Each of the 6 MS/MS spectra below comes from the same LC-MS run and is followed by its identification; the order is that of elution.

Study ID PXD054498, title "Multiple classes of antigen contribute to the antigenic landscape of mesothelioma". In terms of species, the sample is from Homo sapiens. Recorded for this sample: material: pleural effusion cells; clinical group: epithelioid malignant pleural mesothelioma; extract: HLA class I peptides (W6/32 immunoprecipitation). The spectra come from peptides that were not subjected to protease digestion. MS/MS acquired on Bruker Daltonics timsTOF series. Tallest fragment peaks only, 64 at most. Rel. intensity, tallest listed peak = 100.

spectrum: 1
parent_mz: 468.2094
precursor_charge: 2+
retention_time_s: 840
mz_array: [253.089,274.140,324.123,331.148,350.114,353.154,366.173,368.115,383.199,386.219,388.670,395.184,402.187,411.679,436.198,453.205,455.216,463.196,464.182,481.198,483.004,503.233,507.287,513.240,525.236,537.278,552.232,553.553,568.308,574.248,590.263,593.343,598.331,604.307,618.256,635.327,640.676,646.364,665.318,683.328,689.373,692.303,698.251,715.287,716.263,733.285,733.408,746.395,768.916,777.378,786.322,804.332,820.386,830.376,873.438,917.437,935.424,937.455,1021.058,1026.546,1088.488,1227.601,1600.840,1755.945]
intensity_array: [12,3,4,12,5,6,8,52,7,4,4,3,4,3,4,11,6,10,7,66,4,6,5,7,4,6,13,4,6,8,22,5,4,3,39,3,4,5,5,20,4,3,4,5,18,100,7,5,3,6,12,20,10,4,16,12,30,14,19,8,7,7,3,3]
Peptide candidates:
1. DHDLHDAL - 0.99
Mods: none
Backbone bonds with an ion: 7 of 7
Protein match: C-C chemokine receptor type 4 (CCR4, P51679)
Residues: 353-360
Protein's organism: Homo sapiens
Labelled peaks:
* 733.285 = b6
* 481.198 = b4
* 368.115 = b3
* 618.256 = b5
* 935.424 = precursor
* 590.263 = a5
* 804.332 = b7
* 683.328 = y6
* 253.089 = b2
* 786.322 = b7-H2O
* 453.205 = a4
* 820.386 = y7
* 463.196 = b4-H2O
* 366.173 = internal HDL
* 455.216 = y4
* 568.308 = y5
* 503.233 = internal HDLH
* 350.114 = b3-H2O
* 715.287 = b6-H2O
* 665.318 = y6-H2O
* 324.123 = internal HDA

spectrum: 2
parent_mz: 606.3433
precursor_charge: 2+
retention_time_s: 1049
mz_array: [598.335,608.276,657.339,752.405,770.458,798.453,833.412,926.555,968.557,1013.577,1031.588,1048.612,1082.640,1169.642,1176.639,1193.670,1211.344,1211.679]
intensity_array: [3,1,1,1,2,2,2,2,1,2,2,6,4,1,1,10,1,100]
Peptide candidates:
1. EIRRFIKSY - 0.90
Mods: none
Backbone bonds with an ion: 2 of 8
Protein match: Chromodomain-helicase-DNA-binding protein 1 (CHD1, O14646)
Residues: 1130-1138
Protein's organism: Homo sapiens
Labelled peaks:
* 1211.679 = precursor
* 1082.640 = y8
* 926.555 = b7-NH3
* 1013.577 = b8-NH3
* 798.453 = b6-NH3
* 657.339 = y5

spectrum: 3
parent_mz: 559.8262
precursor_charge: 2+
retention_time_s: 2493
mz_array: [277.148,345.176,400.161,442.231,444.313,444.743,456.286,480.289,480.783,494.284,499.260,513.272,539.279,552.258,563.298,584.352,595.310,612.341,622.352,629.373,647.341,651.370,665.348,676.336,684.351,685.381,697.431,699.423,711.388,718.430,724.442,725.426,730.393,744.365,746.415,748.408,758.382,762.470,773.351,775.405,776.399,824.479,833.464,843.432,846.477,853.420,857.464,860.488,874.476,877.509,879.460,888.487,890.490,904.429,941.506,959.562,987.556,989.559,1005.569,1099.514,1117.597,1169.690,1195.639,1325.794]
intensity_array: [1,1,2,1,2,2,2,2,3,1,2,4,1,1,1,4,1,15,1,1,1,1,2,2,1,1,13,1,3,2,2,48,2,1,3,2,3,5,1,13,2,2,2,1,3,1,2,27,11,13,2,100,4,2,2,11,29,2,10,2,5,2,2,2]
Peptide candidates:
1. IQDRVLYVL - 0.99
Mods: none
Backbone bonds with an ion: 8 of 8
Protein match: Acyl carrier protein, mitochondrial (NDUFAB1, O14561)
Residues: 79-87
Protein's organism: Homo sapiens
Labelled peaks:
* 888.487 = b7
* 725.426 = b6
* 987.556 = b8
* 860.488 = y7-NH3
* 612.341 = b5
* 697.431 = a6
* 877.509 = y7
* 959.562 = a8
* 1005.569 = y8
* 762.470 = y6
* 513.272 = b4
* 584.352 = a5
* 444.743 = b7(2+)
* 499.260 = internal QDRV
* 494.284 = b8(2+)
* 595.310 = b5-NH3
* 277.148 = internal LY

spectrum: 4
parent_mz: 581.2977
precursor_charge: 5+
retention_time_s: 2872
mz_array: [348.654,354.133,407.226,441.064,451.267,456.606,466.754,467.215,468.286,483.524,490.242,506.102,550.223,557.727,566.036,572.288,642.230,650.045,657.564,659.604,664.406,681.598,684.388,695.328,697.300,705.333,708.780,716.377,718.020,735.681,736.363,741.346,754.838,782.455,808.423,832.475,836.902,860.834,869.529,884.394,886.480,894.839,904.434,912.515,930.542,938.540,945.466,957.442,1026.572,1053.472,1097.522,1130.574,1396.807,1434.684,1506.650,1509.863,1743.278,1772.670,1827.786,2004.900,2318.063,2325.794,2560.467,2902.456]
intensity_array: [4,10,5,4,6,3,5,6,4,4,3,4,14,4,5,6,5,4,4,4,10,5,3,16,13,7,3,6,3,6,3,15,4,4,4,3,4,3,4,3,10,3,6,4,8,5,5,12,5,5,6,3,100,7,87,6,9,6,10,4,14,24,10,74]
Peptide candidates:
1. YRDDFYDRLFDYRGRLSPVPVPR - 0.90
Mods: none
Backbone bonds with an ion: 7 of 22
Protein match: RNA-binding protein Raly (RALY, Q9UKM9)
Residues: 119-141
Protein's organism: Homo sapiens
Labelled peaks:
* 1396.807 = y12
* 1506.650 = b11
* 2902.456 = precursor
* 2318.063 = b18-H2O
* 550.223 = b4
* 697.300 = b5
* 664.406 = y6
* 886.480 = y15(2+)
* 451.267 = y4-NH3
* 557.727 = b8-NH3(2+)
* 468.286 = y4
* 718.020 = b16(3+)

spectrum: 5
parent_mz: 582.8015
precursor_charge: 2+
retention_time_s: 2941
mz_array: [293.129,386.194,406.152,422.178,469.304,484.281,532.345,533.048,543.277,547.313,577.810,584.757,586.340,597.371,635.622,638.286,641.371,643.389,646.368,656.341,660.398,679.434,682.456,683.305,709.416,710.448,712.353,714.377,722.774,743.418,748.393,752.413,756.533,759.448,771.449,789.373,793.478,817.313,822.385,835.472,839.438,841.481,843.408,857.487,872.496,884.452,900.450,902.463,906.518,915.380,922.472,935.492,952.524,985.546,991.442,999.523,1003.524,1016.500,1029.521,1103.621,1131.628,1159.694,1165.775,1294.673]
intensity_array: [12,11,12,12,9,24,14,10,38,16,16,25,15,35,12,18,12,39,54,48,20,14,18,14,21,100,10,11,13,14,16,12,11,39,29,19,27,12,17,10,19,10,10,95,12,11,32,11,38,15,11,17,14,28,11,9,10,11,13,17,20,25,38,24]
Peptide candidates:
1. EEFLNRLMI - 0.99
Mods: none
Backbone bonds with an ion: 5 of 8
Protein match: Spatacsin (SPG11, Q96JI7)
Residues: 499-507
Protein's organism: Homo sapiens
Labelled peaks:
* 646.368 = y5
* 759.448 = y6
* 906.518 = y7
* 789.373 = b6
* 406.152 = b3
* 902.463 = b7
* 386.194 = b6-H2O(2+)
* 884.452 = b7-H2O
* 1016.500 = b8-NH3

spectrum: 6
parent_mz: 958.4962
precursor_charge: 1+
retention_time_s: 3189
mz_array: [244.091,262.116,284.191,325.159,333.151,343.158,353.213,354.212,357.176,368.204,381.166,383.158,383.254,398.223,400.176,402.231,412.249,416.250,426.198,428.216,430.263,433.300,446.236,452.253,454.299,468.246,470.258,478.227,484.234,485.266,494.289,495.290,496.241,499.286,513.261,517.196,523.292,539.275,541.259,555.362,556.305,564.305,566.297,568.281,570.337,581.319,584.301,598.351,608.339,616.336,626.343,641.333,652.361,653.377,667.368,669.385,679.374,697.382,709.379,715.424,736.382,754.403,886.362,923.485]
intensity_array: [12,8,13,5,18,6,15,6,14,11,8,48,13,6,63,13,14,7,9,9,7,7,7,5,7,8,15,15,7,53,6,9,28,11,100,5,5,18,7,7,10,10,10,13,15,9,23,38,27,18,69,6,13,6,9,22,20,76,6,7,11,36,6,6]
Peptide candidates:
1. DQVGILAGW - 0.99
Mods: none
Backbone bonds with an ion: 7 of 8
Protein match: Protein Smaug homolog 2 (SAMD4B, Q5PRF9)
Residues: 5-13
Protein's organism: Homo sapiens
Labelled peaks:
* 513.261 = b5
* 697.382 = b7
* 626.343 = b6
* 400.176 = b4
* 485.266 = a5
* 383.158 = b4-NH3
* 598.351 = a6
* 754.403 = b8
* 496.241 = b5-NH3
* 608.339 = b6-H2O
* 669.385 = a7
* 679.374 = b7-H2O
* 616.336 = y6
* 333.151 = y3
* 284.191 = internal GIL
* 244.091 = b2
* 736.382 = b8-H2O
* 262.116 = y2
* 446.236 = y4
* 343.158 = b3